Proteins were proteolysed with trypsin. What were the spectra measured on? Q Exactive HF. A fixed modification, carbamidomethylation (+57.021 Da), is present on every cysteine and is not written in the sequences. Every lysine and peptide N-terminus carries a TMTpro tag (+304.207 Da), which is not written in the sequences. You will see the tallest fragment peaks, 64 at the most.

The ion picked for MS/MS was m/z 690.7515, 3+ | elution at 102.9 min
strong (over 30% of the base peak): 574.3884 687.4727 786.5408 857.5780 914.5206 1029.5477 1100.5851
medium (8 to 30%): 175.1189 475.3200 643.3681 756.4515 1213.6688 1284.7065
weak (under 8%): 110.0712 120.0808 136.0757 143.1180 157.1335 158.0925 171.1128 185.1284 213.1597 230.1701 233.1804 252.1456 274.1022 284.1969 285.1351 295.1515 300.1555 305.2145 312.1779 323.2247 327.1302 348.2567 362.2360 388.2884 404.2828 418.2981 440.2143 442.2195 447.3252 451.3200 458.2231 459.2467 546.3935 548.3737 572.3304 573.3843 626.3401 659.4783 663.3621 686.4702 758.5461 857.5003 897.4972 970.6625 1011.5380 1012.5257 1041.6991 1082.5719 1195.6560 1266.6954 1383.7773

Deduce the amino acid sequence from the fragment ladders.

Precursor m/z 690.7515, charge 3+, neutral mass 2069.233 Da.

y series, read from the C-terminus, starting from water plus a proton (19.018):
y1 175.1189: +156.1011 = R
y2 312.1779: +137.0590 = H
y3 459.2467: +147.0688 = F
y4 572.3304: +113.0837 = L/I
y5 643.3681: +71.0377 = A
y6 756.4515: +113.0834 = L/I
y7 857.5003: +101.0488 = T
y8 914.5206: +57.0203 = G
y9 1029.5477: +115.0271 = D
y10 1100.5851: +71.0374 = A
y11 1213.6688: +113.0837 = L/I
y12 1284.7065: +71.0377 = A
y13 1383.7773: +99.0708 = V
Subtract the last y ion from the whole peptide (MH+): 686.46 = an open gap

The b-ion series, read from the N-terminus, with a start of 1.007 (one proton):
b1 362.2360: +361.2287 = G with the terminal +304.21
b2 475.3200: +113.0840 = L/I
b3 574.3884: +99.0684 = V
b4 687.4727: +113.0843 = L/I
b5 786.5408: +99.0681 = V
b6 857.5780: +71.0372 = A
b7 970.6625: +113.0845 = L/I
b8 1041.6991: +71.0366 = A

Result: GIVLVALADGTLAIFHR, 2069.232 Da (calculated). Telling L from I takes more than these masses.

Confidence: 0.99
Assignments:
110.07  imm H
120.08  imm F
143.12  int VA-CO
157.13  int AL-CO
158.09  y(1)-NH3
171.11  int VA
175.12  y(1)
185.13  int AL
213.16  int IV
274.10  int DGT
284.20  int LVA
285.14  int FH
295.15  y(2)-NH3
300.16  int LAD
305.21  whole tag
312.18  y(2)
362.24  b(1)
442.22  y(3)-NH3
447.33  a(2)
459.25  y(3)
475.32  b(2)
546.39  a(3)
572.33  y(4)
574.39  b(3)
626.34  y(5)-NH3
643.37  y(5)
659.48  a(4)
687.47  b(4)
756.45  y(6)
758.55  a(5)
786.54  b(5)
857.50  y(7)
857.58  b(6)
897.50  y(8)-NH3
914.52  y(8)
970.66  b(7)
1011.54  y(9)-H2O
1012.53  y(9)-NH3
1029.55  y(9)
1041.70  b(8)
1082.57  y(10)-H2O
1100.59  y(10)
1195.66  y(11)-H2O
1213.67  y(11)
1266.70  y(12)-H2O
1284.71  y(12)
1383.78  y(13)